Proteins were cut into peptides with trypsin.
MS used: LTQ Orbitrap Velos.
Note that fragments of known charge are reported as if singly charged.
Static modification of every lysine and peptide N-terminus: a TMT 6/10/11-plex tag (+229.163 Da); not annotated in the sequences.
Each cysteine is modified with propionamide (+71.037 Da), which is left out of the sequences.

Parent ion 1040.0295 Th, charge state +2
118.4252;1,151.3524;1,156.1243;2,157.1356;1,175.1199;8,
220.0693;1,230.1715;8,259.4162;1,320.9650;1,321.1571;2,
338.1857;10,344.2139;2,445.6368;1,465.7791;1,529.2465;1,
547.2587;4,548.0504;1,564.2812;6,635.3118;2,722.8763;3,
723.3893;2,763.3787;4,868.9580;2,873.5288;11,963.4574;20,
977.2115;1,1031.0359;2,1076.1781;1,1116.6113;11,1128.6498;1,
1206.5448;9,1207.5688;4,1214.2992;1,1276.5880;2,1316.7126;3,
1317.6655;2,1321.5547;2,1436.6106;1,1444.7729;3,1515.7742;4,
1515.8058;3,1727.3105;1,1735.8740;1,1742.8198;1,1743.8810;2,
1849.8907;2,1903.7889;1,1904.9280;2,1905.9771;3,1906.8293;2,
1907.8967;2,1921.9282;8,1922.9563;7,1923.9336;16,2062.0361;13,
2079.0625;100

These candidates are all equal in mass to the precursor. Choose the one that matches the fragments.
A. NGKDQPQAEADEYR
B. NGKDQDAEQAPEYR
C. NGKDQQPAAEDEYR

Choice B (NGKDQDAEQAPEYR).

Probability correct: 99%
Ion assignments:
175.1199	y1
230.1715	whole tag
321.1571	y2-NH3
338.1857	y2
344.2139	b1
547.2587	y4-NH3
564.2812	y4
635.3118	y5
722.8763	b9 2+
763.3787	y6
873.5288	b4
963.4574	y8
1031.0359	p-H2O 2+
1116.6113	b6
1206.5448	y10
1316.7126	b8
1321.5547	y11
1444.7729	b9
1515.7742	b10
1735.8740	y13
1904.9280	b13
2079.0625	p